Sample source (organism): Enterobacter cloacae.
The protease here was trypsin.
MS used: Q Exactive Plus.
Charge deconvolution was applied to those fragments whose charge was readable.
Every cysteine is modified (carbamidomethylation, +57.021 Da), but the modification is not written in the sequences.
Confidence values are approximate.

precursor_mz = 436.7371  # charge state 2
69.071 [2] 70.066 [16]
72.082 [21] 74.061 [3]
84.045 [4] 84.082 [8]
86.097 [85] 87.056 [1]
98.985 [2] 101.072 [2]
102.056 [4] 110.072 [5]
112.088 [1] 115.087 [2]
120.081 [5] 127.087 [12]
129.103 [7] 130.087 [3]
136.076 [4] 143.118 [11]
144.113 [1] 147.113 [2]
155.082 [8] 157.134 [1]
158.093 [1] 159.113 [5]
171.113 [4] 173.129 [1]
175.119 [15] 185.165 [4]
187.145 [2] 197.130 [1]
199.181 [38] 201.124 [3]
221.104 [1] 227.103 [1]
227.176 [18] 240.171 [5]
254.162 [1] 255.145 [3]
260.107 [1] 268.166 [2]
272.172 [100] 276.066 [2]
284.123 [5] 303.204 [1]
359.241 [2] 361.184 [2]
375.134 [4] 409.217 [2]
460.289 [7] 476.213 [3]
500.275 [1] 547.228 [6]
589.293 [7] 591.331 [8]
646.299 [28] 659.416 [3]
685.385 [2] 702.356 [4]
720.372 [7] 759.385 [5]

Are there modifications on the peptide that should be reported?
The answer is no.

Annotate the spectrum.
175.12: y1 +R | 272.17: y2 +P | 547.23: y4 +CD | 646.30: y5 +V | 759.39: y6 +I | 227.18: b2 +II | 158.09: y1-NH3 | 254.16: y2-H2O | 255.15: y2-NH3 | 199.18: a2 | 260.11: int. VC | 276.07: int. CD | 375.13: int. VCD | 70.07: Imm-P | 72.08: Imm-V | 86.10: Imm-L/I | 112.09: Imm-R-NH3

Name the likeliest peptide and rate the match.
IIVCDPR
ID confidence: confident

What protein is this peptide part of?
Formate dehydrogenase subunit alpha (EGK68_09370, A0A427KMN2), residues 198 to 204 (not unique: other genes encoding it, 16).

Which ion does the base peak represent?
m/z 272.172 = y2; the last 2 residues (PR), charge 1+.

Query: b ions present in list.
b2.